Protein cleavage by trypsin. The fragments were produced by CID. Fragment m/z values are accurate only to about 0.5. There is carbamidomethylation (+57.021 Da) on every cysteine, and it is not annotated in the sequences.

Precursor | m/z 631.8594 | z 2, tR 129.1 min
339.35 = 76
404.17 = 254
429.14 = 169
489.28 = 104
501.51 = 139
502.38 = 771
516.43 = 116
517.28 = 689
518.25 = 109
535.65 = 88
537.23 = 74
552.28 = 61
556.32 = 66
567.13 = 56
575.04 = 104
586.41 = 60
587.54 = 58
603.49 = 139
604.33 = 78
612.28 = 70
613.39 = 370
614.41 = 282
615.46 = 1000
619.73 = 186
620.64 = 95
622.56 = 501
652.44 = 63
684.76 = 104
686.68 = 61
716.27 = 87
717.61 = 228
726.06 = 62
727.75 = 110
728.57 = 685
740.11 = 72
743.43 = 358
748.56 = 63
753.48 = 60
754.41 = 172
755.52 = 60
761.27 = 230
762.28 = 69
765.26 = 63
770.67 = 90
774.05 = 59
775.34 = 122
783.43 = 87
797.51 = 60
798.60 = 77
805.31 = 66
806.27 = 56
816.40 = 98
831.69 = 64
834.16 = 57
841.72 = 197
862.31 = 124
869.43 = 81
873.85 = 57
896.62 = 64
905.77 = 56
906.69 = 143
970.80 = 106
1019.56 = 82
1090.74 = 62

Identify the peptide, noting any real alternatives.
EYELLIYLAK(+8)
Chance of being right: 99%

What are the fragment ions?
339.35 = y3 +LAK(+8) | 502.38 = y4 +Y | 615.46 = y5 +I | 728.57 = y6 +L | 841.72 = y7 +L | 970.80 = y8 +E | 404.17 = b3-H2O | 517.28 = b4-H2O | 743.43 = b6-H2O | 1019.56 = b8-H2O | 1090.74 = b9-H2O | 896.62 = a7 | 622.56 = prec-H2O^2+ | 518.25 = b4-H2O iso1

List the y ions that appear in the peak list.
y3, y4, y5, y6, y7 and y8.

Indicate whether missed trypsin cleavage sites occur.
No missed cleavages.

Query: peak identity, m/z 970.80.
The signal at m/z 970.80 corresponds to y8, namely the last 8 residues (ELLIYLAK), charge 1+.